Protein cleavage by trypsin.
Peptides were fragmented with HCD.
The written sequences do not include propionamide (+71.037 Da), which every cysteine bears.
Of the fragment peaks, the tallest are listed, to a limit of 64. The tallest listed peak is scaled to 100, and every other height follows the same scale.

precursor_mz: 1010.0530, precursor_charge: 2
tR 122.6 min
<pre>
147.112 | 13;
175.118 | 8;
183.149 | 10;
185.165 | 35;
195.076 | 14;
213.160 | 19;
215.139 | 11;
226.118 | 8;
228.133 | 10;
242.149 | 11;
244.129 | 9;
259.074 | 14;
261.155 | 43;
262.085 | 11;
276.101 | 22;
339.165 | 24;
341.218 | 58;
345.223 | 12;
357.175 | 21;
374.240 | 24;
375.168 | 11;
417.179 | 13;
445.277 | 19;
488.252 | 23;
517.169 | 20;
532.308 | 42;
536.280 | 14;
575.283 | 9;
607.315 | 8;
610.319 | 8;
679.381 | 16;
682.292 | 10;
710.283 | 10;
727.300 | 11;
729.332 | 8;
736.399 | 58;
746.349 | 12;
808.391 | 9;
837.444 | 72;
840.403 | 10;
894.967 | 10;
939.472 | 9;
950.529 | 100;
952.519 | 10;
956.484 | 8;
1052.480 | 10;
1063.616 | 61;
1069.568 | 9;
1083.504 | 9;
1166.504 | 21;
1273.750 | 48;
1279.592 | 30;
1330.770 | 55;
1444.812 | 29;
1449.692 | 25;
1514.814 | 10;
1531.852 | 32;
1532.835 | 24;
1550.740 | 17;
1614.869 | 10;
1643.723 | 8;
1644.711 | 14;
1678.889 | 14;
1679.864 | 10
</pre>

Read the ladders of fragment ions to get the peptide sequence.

For the precursor at m/z 1010.0530 in charge state 2+, the neutral mass is 2018.091 Da.

y series | from C-terminus | start H2O + H+ (19.018):
y1 147.112: +128.094 = K
y2 261.155: +114.043 = N
y3 374.240: +113.085 = L/I
y4 445.277: +71.037 = A
y5 532.308: +87.031 = S
y6 679.381: +147.073 = F
y7 736.399: +57.018 = G
y8 837.444: +101.045 = T
y9 950.529: +113.085 = L/I
y10 1063.616: +113.087 = L/I
y12 1273.750: +210.134 = a gap that fits L/I + P (order open)
y13 1330.770: +57.020 = G
y14 1444.812: +114.042 = N
y15 1531.852: +87.040 = S
y16 1678.889: +147.037 = M(+15.99)
Last y ion to MH+: 340.21 = a gap, not read here

b ladder, read from the N-terminal end, beginning with a proton (1.007):
b2 213.160: +212.153 = a gap that fits L/I + V (order open)
b3 341.218: +128.058 = Q
b4 488.252: +147.034 = M(+15.99)
b5 575.283: +87.031 = S
b7 746.349: +171.066 = a gap that fits G + N (order open)
b9 956.484: +210.135 = a gap that fits L/I + P (order open)
b10 1069.568: +113.084 = L/I

Result: [212.153]QM(+15.99)SNG[210.135]LLTGFSALNK, incomplete where a mass is shown. Read L as L or I.

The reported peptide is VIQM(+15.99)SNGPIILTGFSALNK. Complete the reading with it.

Gap 212.153 -> VI (212.152)
Gap 210.135 -> PI (210.137)
The whole peptide comes to 2018.087 Da, against 2018.091 measured.

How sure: 99%
Annotated peaks:
| m/z | ion |
|---|---|
| 147.112 | y(1) |
| 261.155 | y(2) |
| 374.240 | y(3) |
| 445.277 | y(4) |
| 532.308 | y(5) |
| 679.381 | y(6) |
| 736.399 | y(7) |
| 837.444 | y(8) |
| 950.529 | y(9) |
| 1063.616 | y(10) |
| 1273.750 | y(12) |
| 1330.770 | y(13) |
| 1444.812 | y(14) |
| 1531.852 | y(15) |
| 1678.889 | y(16) |
| 213.160 | b(2) |
| 341.218 | b(3) |
| 488.252 | b(4) |
| 575.283 | b(5) |
| 746.349 | b(7) |
| 956.484 | b(9) |
| 1069.568 | b(10) |
| 244.129 | y(2)-NH3 |
| 1514.814 | y(15)-NH3 |
| 894.967 | y(17)-H2O²⁺ |
| 185.165 | a(2) |
| 215.139 | internal LT |
| 228.133 | internal LN |
| 242.149 | internal IQ |
| 276.101 | internal QM(+15.99) |